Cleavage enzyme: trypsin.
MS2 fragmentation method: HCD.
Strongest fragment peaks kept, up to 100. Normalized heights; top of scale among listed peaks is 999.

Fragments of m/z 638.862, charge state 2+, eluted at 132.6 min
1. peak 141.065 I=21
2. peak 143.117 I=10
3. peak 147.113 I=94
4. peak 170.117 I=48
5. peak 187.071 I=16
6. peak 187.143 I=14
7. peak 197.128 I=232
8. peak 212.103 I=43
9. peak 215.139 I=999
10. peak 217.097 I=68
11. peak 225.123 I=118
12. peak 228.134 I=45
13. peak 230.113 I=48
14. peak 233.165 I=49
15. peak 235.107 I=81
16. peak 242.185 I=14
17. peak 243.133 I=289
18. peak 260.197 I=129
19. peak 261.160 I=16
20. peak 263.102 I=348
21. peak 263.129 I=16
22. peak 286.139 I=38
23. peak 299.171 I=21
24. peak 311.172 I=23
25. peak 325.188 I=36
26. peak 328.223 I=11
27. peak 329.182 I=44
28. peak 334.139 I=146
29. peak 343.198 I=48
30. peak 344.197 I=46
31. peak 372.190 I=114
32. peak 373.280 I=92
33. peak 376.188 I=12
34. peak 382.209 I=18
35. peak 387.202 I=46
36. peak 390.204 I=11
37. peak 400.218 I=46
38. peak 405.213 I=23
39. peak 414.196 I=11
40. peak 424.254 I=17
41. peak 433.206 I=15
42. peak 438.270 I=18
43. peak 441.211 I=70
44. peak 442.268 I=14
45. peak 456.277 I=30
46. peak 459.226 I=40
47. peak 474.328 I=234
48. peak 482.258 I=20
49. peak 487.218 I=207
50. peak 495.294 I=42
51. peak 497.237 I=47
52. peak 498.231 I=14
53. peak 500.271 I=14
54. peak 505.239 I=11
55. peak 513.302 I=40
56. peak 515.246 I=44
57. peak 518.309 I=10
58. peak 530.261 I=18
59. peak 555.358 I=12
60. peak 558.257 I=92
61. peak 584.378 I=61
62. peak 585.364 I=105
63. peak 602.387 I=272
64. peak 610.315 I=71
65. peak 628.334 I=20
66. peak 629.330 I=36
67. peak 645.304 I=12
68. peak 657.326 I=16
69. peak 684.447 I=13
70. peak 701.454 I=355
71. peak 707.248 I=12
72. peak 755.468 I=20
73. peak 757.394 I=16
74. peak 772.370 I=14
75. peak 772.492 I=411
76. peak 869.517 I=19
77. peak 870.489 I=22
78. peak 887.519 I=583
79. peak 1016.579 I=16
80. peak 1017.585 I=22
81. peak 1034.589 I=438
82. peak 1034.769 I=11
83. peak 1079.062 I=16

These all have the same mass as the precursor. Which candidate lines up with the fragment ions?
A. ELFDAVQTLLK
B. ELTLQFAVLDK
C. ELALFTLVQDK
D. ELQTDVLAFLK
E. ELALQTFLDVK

ELFDAVQTLLK, listed as A.

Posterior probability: 99%
Peaks accounted for: y1 (147.113), int(DA) (187.071), int(QT-H2O) (212.103), a2 (215.139), b2-H2O (225.123), int(VQ) (228.134), int(QT) (230.113), int(LF-CO) (233.165), int(FD-CO) (235.107), y2-H2O (242.185), b2 (243.133), y2 (260.197), int(LF) (261.160), int(FD) (263.102), int(DAV) (286.139), int(AVQ) (299.171), int(VQT-H2O) (311.172), int(QTL-H2O) (325.188), int(TLL) (328.223), int(VQT) (329.182), int(FDA) (334.139), int(QTL) (343.198), b3-H2O (372.190), y3 (373.280), int(LFD) (376.188), b3 (390.204), int(AVQT) (400.218), int(DAVQ) (414.196), int(FDAV) (433.206), int(VQTL) (442.268), y4 (474.328), b4-H2O (487.218), b5-H2O (558.257), y5-H2O (584.378), y5-NH3 (585.364), y5 (602.387), b6-H2O (657.326), y6 (701.454), y7-NH3 (755.468), y7 (772.492), y8-H2O (869.517), y8-NH3 (870.489), y8 (887.519), y9-H2O (1016.579), y9 (1034.589)